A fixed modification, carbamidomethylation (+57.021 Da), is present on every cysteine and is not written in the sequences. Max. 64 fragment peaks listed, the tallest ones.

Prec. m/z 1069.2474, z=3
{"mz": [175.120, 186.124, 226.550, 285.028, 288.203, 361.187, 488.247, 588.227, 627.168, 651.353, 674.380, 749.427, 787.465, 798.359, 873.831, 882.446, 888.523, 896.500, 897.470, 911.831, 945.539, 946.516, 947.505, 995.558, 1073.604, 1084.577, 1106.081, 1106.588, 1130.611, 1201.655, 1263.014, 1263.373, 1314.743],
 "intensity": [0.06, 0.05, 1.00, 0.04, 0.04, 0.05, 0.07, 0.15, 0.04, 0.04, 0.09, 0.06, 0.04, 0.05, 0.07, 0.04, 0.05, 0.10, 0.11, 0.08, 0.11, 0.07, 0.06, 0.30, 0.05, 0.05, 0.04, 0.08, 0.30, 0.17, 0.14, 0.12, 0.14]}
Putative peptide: LASAHGLVFVPPYDDPLVIAGQGTIGSEIIR
P(correct): 90%
Modifications: none; Matched intensity: 48%; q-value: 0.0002; Protein match: Threonine dehydratase (FOMPIDRAFT_1113583, S8EK27); Position in protein: 168-198; Neutral mass: 3204.720 Da
Peak annotations:
1130.611: y(11)+
995.558: b(10)+
1201.655: y(12)+
588.227: PPYDD internal
1314.743: y(13)+
945.539: y(9)+
896.500: b(9)+
674.380: y(6)+
1106.588: y(21)++ iso1
946.516: b(18)++
175.120: y(1)+
749.427: b(8)+
1073.604: y(10)+
888.523: y(8)+
787.465: y(7)+
1106.081: y(21)++
288.203: y(2)+

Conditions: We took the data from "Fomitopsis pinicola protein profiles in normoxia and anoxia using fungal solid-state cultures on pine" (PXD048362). Origin (species): Fomitopsis pinicola. Proteins were digested with trypsin. Source instrument: Orbitrap Exploris 480.